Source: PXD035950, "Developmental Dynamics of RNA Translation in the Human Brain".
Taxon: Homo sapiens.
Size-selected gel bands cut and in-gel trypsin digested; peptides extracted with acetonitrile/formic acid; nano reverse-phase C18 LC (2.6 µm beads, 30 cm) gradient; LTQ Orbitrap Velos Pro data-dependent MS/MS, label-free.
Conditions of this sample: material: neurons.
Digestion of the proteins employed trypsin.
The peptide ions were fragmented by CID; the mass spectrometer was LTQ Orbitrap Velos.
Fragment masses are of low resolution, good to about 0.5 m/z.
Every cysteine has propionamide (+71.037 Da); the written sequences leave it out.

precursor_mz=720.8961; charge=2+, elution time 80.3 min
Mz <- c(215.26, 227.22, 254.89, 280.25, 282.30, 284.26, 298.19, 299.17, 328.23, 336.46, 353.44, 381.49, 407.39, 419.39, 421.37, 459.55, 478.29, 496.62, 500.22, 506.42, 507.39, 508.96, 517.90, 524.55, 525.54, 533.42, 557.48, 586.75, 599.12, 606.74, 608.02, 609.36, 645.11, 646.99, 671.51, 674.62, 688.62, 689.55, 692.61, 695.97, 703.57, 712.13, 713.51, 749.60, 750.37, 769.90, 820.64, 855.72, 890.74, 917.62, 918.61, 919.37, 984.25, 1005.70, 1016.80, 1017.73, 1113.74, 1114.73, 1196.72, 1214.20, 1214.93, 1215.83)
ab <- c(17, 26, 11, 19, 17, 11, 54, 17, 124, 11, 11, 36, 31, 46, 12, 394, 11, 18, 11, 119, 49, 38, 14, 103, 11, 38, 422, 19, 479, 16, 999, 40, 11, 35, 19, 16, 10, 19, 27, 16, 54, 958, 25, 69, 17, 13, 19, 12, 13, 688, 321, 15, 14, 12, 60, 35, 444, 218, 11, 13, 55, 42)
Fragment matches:
- b2, 227.22
- b3, 328.23
- b4-H2O, 407.39
- y3, 419.39
- y8²⁺, 459.55
- b5-H2O, 506.42
- b5-H2O iso1, 507.39
- y9²⁺, 508.96
- b5, 524.55
- b5 iso1, 525.54
- y4, 533.42
- y10²⁺, 557.48
- y11-H2O²⁺, 599.12
- y11²⁺, 608.02
- b7, 692.61
- precursor-H2O²⁺, 712.13
- y6, 749.60
- y8, 917.62
- y8 iso1, 918.61
- y9, 1016.80
- y9 iso1, 1017.73
- y10, 1113.74
- y10 iso1, 1114.73
- y11, 1214.93
- y11 iso1, 1215.83
Putative peptide: LLTPVPASENPFR
Confidence: 99%
Alternative assignments: -
Mods: none
Mass error: +0.3 ppm
Explained intensity: 89%
From protein: Guanine nucleotide-binding protein G(I)/G(S)/G(O) subunit gamma-2 (GNG2, P59768)
Taxon: Homo sapiens
Peptide ends: one end was not made by the enzyme